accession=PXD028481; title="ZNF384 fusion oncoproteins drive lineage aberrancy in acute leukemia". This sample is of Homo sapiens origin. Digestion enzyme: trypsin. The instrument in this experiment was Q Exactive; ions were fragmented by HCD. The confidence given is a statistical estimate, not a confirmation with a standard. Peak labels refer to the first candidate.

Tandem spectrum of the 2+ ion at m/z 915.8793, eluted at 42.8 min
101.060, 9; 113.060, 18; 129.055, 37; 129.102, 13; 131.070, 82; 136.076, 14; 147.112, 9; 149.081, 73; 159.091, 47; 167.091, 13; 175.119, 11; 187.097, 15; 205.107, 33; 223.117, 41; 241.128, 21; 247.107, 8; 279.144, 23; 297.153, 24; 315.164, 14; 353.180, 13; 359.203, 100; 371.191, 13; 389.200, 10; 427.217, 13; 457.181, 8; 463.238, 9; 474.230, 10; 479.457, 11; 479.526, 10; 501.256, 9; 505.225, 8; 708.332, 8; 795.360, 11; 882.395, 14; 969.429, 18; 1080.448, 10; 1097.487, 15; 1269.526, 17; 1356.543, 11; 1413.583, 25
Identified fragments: 175.119 = y1, 359.203 = y3, 474.230 = y4, 708.332 = y6, 795.360 = y7, 882.395 = y8, 969.429 = y9, 1097.487 = y10, 1269.526 = y12, 1356.543 = y13, 1413.583 = y14, 1080.448 = y10-NH3, 457.181 = b5-H2O, 159.091 = Imm-W
Top hit: SGSWGSGDQSSSSFDPSR
Conf.: 99%
Runners-up: none close
Modifications: none
Calculated mass: 1829.7452 Da
Precursor mass error: -0.7 ppm
Bonds covered: 11 of 17
From protein: Transcription factor E2-alpha (TCF3, P15923)
Position in protein: 56-73
Organism: Homo sapiens
Order not fixed by the main ion series: S1-W4, G7-D8, S13-F14, P16-S17